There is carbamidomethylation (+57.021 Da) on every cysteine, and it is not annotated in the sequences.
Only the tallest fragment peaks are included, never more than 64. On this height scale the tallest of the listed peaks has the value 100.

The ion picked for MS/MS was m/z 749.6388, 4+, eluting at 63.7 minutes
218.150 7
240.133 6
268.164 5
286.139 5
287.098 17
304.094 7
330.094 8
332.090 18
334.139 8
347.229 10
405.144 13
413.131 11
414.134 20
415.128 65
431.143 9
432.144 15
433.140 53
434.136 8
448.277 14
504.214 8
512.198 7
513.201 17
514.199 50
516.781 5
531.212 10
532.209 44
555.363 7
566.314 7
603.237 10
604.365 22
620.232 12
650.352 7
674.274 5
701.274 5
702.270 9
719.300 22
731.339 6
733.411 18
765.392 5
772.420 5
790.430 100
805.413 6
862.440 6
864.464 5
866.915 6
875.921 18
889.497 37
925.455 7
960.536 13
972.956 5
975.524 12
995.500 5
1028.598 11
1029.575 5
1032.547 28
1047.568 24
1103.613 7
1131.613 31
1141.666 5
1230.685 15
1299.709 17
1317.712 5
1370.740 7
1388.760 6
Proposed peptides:
1. NGDFGEVPGITLGHEGVGVVTAVGEGVTSLK: 90%
Elemental formula: C131H211N35O45
Monoisotopic mass: 2994.5298 Da
Precursor mass error: -1.2 ppm
Marked peaks: 268.16 (int PGI), 286.14 (int GEV), 287.10 (b3), 334.14 (int FGE), 347.23 (y3), 448.28 (y4), 604.37 (y6), 620.23 (b6), 702.27 (b7-NH3), 719.30 (b7), 733.41 (y7), 772.42 (y8-H2O), 790.43 (y8), 889.50 (y9), 960.54 (y10), 1299.71 (y14-NH3)

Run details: The digest was prepared with trypsin. MS/MS on Q Exactive HF, fragmentation by HCD.